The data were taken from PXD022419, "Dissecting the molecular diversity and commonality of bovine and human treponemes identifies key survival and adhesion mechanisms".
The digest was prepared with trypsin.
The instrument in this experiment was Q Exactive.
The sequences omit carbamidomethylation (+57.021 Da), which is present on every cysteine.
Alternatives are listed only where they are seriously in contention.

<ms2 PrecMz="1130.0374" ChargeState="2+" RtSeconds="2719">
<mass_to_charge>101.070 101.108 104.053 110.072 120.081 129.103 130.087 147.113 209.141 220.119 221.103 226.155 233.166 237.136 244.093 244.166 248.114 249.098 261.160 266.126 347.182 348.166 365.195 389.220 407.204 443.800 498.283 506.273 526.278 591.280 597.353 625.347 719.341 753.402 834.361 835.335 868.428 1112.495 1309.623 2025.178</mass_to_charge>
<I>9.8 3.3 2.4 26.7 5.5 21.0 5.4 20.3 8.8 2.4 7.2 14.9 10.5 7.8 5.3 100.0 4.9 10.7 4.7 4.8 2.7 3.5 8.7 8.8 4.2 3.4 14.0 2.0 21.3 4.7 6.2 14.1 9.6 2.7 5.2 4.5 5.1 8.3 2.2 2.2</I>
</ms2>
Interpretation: FIQHVQDEDLTVDGAMTDPK - near certain, 99%
Mods: none; Elemental formula: C97H151N25O35S; Intensity explained: 88%; Measured neutral mass: 2258.060 Da
Peak annotations:
147.113 → y1
244.166 → y2
591.280 → y5
719.341 → y7
834.361 → y8
261.160 → b2
389.220 → b3
526.278 → b4
625.347 → b5
753.402 → b6
868.428 → b7
1112.495 → b9
129.103 → y1-H2O
130.087 → y1-NH3
226.155 → y2-H2O
1309.623 → b11-NH3
233.166 → a2
498.283 → a4
597.353 → a5
209.141 → int. HV-CO
237.136 → int. HV
244.093 → int. QD
266.126 → int. QH
365.195 → int. QHV
101.070 → Imm-Q
101.108 → Imm-K
104.053 → Imm-M
110.072 → Imm-H
120.081 → Imm-F